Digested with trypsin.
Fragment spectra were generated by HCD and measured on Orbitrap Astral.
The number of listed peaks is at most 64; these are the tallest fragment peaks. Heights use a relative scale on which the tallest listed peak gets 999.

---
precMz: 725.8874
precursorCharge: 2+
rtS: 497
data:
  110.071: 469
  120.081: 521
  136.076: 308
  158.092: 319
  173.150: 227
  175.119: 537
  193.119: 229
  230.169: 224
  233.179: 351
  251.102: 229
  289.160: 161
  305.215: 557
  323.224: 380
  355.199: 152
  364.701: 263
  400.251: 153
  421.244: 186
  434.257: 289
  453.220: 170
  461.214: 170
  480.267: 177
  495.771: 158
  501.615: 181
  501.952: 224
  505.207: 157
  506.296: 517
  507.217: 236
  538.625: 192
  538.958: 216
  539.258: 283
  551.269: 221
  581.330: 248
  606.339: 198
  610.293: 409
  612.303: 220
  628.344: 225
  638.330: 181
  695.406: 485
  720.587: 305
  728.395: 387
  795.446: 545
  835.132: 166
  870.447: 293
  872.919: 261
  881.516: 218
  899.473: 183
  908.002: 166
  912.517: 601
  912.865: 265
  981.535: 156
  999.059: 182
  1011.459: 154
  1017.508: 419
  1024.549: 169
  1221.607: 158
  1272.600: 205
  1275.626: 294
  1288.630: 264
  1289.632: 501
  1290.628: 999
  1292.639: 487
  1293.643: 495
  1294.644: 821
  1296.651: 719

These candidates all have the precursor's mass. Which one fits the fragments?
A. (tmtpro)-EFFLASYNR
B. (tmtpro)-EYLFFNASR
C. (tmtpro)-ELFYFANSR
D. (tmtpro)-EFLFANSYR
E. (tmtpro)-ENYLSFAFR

A fits best.

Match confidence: secure, 99%
Fragment assignments:
120.08 → imm(F)
136.08 → imm(Y)
158.09 → y1-NH3
175.12 → y1
289.16 → y2
305.22 → intact tag
434.26 → b1
539.26 → y4
581.33 → b2
610.29 → y5
728.40 → b3
870.45 → y7
912.52 → b5
981.54 → b6-H2O
1017.51 → y8